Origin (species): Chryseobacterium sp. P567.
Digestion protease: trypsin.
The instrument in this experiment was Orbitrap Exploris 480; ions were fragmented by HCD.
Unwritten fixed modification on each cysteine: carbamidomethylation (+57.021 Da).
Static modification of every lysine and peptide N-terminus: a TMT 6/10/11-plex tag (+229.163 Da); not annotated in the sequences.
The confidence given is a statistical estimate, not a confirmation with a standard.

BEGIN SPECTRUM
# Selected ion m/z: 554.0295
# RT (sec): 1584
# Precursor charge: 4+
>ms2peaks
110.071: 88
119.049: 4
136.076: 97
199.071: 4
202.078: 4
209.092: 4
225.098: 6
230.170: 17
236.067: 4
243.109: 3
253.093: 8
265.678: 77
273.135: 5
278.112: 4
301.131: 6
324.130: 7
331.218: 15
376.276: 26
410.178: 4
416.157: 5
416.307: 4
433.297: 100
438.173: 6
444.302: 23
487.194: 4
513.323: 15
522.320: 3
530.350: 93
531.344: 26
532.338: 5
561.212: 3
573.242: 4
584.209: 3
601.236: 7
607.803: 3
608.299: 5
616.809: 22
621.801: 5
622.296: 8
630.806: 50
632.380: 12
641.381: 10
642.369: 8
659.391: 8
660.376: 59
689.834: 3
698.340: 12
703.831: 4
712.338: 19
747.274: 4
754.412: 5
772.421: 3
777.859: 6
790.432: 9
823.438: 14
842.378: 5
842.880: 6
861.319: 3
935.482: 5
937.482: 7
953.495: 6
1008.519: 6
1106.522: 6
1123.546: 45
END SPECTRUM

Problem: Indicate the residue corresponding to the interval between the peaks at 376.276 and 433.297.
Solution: A gap of 57.021 fits glycine (G), residue mass 57.021.

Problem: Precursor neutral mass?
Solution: M = (m/z − 1.00728) × 4 = 2212.089 Da.

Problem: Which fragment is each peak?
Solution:
- 376.276: y1 +K
- 433.297: y2 +G
- 530.350: y3 +P
- 265.678: y3^2
- 659.391: y4 +E
- 790.432: y5 +M
- 953.495: y6 +Y
- 331.218: b1 +T
- 444.302: b2 +I
- 660.376: b4 +SE
- 823.438: b5 +Y
- 937.482: b6 +N
- 1008.519: b7 +A
- 1123.546: b8 +D
- 630.806: b9^2 +H
- 712.338: b10^2 +Y
- 777.859: b11^2 +M
- 842.378: b12^2 +E
- 641.381: y4-H2O
- 772.421: y5-H2O
- 935.482: y6-H2O
- 513.323: b3-H2O
- 642.369: b4-H2O
- 1106.522: b8-NH3
- 621.801: b9-H2O^2
- 622.296: b9-NH3^2
- 703.831: b10-NH3^2
- 416.307: a2
- 632.380: a4
- 225.098: internal-DH-CO
- 253.093: internal-DH
- 273.135: internal-HY-CO
- 278.112: internal-YN
- 301.131: internal-HY
- 324.130: internal-ADH
- 416.157: internal-DHY
- 438.173: internal-NADH
- 487.194: internal-ADHY
- 561.212: internal-HYME
- 110.071: imm(H)
- 136.076: imm(Y)
- 230.170: whole tag
- 842.880: b12^2+i

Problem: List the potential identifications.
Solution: TISEYNADHYMEPGK, 99%

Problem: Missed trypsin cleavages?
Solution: Zero missed sites.